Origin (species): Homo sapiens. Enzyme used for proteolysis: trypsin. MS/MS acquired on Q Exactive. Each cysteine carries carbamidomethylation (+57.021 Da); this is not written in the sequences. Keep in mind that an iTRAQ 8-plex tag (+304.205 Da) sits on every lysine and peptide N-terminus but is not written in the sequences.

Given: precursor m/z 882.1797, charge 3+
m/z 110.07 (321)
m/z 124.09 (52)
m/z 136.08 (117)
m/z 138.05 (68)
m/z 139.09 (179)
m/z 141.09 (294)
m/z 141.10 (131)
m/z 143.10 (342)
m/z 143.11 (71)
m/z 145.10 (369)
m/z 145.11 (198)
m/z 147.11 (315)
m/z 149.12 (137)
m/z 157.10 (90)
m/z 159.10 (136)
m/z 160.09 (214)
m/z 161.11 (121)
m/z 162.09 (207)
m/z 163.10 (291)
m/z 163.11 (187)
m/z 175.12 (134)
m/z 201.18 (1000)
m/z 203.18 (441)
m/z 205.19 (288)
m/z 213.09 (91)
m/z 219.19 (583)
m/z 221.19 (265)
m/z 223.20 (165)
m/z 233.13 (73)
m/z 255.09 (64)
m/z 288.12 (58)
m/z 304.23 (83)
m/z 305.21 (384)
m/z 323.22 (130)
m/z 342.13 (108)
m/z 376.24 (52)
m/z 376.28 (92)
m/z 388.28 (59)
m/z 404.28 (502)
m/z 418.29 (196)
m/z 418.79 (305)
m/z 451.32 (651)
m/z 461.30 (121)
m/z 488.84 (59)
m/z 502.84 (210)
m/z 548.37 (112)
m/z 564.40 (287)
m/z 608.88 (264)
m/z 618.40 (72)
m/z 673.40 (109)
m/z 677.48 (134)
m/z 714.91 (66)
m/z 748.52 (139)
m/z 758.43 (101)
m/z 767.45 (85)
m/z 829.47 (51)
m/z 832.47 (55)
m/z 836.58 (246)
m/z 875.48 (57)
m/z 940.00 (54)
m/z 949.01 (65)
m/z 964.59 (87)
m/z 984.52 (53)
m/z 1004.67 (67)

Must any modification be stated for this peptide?
No, none.

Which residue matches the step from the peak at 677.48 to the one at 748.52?
The gap is 71.04, which matches alanine (A), residue mass 71.04.

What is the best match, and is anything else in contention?
VKPAPDETSFSEALLK 99%

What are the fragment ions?
int(SEA) (288.12) | whole tag (305.21) | int(PDE) (342.13) | a1 (376.28) | b1 (404.28) | b2++ (418.79) | y1 (451.32) | b4++ (502.84) | y2 (564.40) | b6++ (608.88) | b7++ (673.40) | y3 (677.48) | y4 (748.52) | b9-H2O++ (758.43) | b9++ (767.45) | b10-NH3++ (832.47) | b2 (836.58) | b11-H2O++ (875.48) | b12-H2O++ (940.00) | b12++ (949.01) | y6 (964.59) | b13++ (984.52) | b4 (1004.67)

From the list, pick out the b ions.
b1, b2, b4, b6, b7, b9, b12 and b13.